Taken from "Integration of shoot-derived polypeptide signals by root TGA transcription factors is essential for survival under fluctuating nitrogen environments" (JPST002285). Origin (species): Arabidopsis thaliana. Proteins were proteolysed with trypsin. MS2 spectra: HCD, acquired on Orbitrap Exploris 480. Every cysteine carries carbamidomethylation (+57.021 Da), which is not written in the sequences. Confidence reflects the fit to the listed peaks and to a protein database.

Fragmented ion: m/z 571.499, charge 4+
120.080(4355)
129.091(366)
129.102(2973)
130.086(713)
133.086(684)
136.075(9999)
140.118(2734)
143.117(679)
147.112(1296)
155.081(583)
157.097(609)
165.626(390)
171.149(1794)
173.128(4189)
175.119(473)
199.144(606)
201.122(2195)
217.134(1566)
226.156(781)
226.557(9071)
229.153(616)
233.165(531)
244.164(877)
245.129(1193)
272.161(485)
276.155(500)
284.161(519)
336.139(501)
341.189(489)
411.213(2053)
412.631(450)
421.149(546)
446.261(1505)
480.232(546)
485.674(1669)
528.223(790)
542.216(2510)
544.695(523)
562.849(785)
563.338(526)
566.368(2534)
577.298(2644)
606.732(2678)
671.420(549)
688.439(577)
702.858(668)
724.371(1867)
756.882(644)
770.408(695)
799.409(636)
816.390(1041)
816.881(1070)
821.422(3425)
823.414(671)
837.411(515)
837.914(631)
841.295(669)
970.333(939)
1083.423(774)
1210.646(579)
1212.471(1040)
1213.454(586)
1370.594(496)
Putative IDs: {"KDDDHDDELEYSPFMGIEK": "99%"}
Modifications: none; Elemental formula: C98H143N23O38S; Theoretical neutral mass: 2281.9685 Da; Intensity explained: 51%; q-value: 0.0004; Protein: Coatomer subunit gamma (At4g34450, Q0WW26); Protein's organism: Arabidopsis thaliana; Observed mass: 2281.967 Da
Annotated peaks:
imm F	120.08
y1-H2O	129.10
y1-NH3	130.09
imm Y	136.08
y1	147.11
int(PF-CO)	217.13
int(PF)	245.13
y2	276.16
int(FMG)	336.14
y7 2+	411.21
b7-NH3 2+	412.63
b7 2+	421.15
y4	446.26
b8 2+	485.67
b9 2+	542.22
y5	577.30
b10 2+	606.73
y6	724.37
y7	821.42
b7	841.30
b8	970.33
b9	1083.42
b10	1212.47